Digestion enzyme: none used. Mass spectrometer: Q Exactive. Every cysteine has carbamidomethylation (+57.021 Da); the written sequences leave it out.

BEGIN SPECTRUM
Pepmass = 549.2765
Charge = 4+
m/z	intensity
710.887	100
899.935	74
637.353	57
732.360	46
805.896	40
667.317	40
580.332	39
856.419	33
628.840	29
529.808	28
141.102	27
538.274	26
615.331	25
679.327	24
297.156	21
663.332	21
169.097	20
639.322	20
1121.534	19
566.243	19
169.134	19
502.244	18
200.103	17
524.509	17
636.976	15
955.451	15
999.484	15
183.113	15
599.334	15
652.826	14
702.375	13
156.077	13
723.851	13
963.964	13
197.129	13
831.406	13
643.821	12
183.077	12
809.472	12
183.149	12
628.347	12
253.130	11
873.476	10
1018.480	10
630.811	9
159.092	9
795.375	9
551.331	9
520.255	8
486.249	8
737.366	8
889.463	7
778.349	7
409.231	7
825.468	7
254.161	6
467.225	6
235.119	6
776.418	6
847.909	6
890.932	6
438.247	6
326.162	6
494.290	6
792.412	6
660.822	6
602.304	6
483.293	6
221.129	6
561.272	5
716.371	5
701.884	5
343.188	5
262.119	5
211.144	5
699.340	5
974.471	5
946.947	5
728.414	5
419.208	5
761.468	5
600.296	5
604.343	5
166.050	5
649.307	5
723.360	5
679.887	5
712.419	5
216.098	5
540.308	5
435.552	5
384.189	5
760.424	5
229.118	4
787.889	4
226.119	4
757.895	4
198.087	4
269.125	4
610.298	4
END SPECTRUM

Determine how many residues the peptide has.
Length: 18 residues.

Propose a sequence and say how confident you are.
VPAQSTFWRPQTQEERPH (99%)

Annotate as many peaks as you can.
156.08 y(1), 253.13 y(2), 409.23 y(3), 538.27 y(4), 667.32 y(5), 795.38 y(6), 1121.53 y(9), 561.27 y(9)++, 639.32 y(10)++, 732.36 y(11)++, 805.90 y(12)++, 856.42 y(13)++, 899.94 y(14)++, 600.30 y(14)+++, 963.96 y(15)++, 999.48 y(16)++, 524.51 y(17)++++, 197.13 b(2), 235.12 y(2)-H2O, 649.31 y(5)-H2O, 778.35 y(6)-NH3, 630.81 y(10)-NH3++, 723.36 y(11)-H2O++, 723.85 y(11)-NH3++, 847.91 y(13)-NH3++, 890.93 y(14)-H2O++, 955.45 y(15)-NH3++, 169.13 a(2), 297.16 int PAQ, 384.19 int PAQS, 159.09 Imm-W